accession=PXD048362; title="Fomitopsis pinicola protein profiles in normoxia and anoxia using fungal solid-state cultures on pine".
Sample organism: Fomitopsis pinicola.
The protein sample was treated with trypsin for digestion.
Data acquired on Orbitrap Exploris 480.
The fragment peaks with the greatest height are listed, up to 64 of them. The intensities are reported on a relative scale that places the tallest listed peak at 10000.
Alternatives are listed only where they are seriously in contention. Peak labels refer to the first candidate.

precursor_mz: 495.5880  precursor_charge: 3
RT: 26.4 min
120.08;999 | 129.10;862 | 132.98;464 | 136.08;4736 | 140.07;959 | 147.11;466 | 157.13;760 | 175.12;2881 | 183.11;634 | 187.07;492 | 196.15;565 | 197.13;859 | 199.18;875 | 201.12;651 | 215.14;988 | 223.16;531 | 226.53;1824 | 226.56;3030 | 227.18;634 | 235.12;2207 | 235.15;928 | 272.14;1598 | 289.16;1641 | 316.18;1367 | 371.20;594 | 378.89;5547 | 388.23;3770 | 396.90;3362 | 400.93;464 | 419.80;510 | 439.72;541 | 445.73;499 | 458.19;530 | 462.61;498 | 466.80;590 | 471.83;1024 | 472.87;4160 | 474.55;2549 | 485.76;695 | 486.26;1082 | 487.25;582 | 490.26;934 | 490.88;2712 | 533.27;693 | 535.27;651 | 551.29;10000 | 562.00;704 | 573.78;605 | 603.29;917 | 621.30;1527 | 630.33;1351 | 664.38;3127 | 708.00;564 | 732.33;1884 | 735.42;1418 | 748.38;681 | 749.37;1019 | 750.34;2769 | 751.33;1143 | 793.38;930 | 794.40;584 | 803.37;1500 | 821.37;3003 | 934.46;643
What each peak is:
* 175.12 = y(1) +R
* 289.16 = y(2) +N
* 388.23 = y(3) +V
* 551.29 = y(4) +Y
* 664.38 = y(5) +I
* 735.42 = y(6) +A
* 235.12 = b(2) +HP
* 621.30 = b(6)
* 750.34 = b(7) +E
* 821.37 = b(8) +A
* 934.46 = b(9) +I
* 272.14 = y(2)-17
* 371.20 = y(3)-17
* 603.29 = b(6)-18
* 732.33 = b(7)-18
* 803.37 = b(8)-18
* 183.11 = int VT-18
* 187.07 = int GE
* 197.13 = int PV
* 201.12 = int VT
* 136.08 = imm. Y
Peptide candidates:
1) HPVTGEEAIYVNR [0.99]
Modified residues: none | Matched intensity: 48% | Backbone bonds with an ion: 8 of 12 | Observed mass: 1483.742 Da | Order not shown by the fragments: H1-P2, V3-E6